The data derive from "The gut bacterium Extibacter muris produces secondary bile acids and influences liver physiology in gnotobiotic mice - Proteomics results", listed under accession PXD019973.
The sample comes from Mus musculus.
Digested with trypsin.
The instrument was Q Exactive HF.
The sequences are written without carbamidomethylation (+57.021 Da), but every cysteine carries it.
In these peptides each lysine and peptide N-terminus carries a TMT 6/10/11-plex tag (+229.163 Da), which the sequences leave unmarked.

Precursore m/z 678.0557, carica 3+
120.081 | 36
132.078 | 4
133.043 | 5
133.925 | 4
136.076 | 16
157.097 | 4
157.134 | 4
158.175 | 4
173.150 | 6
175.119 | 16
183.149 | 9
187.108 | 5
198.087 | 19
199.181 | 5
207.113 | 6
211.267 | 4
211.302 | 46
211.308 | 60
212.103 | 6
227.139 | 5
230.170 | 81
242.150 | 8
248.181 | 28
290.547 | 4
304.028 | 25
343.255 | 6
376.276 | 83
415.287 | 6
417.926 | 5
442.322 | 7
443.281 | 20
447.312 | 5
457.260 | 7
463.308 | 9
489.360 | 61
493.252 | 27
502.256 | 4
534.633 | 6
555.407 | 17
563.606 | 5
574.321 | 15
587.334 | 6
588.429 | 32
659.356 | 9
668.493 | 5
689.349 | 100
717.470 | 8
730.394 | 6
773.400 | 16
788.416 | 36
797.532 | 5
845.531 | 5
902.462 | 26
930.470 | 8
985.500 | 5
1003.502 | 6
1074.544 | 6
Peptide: GGVMDVNTALQEVLK
Match confidence: 0.99
Modifications: only the fixed ones
Monoisotopic mass: 2031.1440 Da
Error: +0.6 ppm
Bonds covered: 12 of 14
Taxon: Mus musculus
Observed mass: 2031.145 Da
Identified fragments: 689.35 = b5; 376.28 = y1; 230.17 = tag ion; 489.36 = y2; 788.42 = b6; 588.43 = y3; 902.46 = b7; 443.28 = b3; 574.32 = b4; 717.47 = y4; 242.15 = int(LQ); 1074.54 = b9; 415.29 = a3; 1003.50 = b8; 985.50 = b8-H2O; 845.53 = y5; 157.10 = int(GV)